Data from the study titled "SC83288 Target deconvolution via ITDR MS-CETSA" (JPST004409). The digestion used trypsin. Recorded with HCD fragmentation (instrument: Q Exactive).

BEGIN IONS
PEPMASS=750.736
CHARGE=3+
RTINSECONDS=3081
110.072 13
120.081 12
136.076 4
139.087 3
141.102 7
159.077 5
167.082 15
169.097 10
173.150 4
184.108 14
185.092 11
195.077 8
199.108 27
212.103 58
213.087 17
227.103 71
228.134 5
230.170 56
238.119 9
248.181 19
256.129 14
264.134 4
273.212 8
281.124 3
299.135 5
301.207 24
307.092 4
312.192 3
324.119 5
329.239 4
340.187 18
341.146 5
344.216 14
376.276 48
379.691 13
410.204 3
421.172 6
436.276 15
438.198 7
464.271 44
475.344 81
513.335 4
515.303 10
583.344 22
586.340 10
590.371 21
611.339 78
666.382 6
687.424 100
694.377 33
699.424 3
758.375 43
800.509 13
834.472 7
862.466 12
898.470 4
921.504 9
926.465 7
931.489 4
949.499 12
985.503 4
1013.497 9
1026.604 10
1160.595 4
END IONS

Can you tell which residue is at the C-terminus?
Lysine [K].

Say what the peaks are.
- 376.276: y(1) +K[+229.1629]
- 475.344: y(2) +V
- 590.371: y(3) +D
- 687.424: y(4) +P
- 344.216: y(4)^2
- 800.509: y(5) +L
- 1026.604: y(7) +PE
- 301.207: b(1) +[+229.1629]-A
- 464.271: b(2) +Y
- 611.339: b(3) +F
- 758.375: b(4) +M[+15.9949]
- 926.465: b(6) +PA
- 1013.497: b(7) +S
- 694.377: b(4)-CH4SO
- 862.466: b(6)-CH4SO
- 949.499: b(7)-CH4SO
- 1160.595: b(9)-CH4SO
- 273.212: a(1)
- 436.276: a(2)
- 583.344: a(3)
- 898.470: a(6)
- 985.503: a(7)
- 141.102: int(PA-CO)
- 159.077: int(AS)
- 167.082: int(SP-H2O)
- 169.097: int(PA)
- 184.108: int(PN-CO)
- 185.092: int(SP)
- 199.108: int(PE-CO)
- 212.103: int(PN)
- 213.087: int(PD)
- 227.103: int(PE)
- 238.119: int(PAS-H2O)
- 256.129: int(PAS)
- 281.124: int(SPN-H2O)
- 299.135: int(SPN)
- 340.187: int(PEL)
- 341.146: int(NPE)
- 438.198: int(PNPE)
- 120.081: immonium F
- 136.076: immonium Y
- 230.170: whole tag

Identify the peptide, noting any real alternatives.
[+229.1629]-AYFM[+15.9949]PASPNPELPDVK[+229.1629] (99%)

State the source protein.
Vitamin D-binding protein (GC, Q3MHN5, Bos taurus), residues 311 to 326.

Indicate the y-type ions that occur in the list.
y1, y2, y3, y4, y5 and y7.